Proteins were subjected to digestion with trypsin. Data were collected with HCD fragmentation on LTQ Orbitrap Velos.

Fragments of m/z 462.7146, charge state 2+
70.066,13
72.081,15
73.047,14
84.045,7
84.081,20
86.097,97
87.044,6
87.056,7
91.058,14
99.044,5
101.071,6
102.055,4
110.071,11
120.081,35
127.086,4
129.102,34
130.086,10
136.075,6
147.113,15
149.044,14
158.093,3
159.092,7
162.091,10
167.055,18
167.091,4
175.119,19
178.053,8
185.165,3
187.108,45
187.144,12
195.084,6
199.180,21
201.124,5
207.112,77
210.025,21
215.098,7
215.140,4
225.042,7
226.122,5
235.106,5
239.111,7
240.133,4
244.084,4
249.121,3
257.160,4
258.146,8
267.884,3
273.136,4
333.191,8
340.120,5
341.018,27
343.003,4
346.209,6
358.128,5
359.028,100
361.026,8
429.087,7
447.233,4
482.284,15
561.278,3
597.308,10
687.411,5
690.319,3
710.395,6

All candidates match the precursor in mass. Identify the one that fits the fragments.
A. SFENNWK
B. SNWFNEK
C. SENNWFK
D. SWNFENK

A, SFENNWK.

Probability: 0.99
What each peak is:
imm(E-H2O): 84.045
imm(K-NH3): 84.081
imm(N): 87.056
imm(E): 102.055
imm(F): 120.081
y1-H2O: 129.102
y1-NH3: 130.086
y1: 147.113
imm(W): 159.092
a2: 207.112
b2: 235.106
y2: 333.191
y3: 447.233
y4: 561.278
y5: 690.319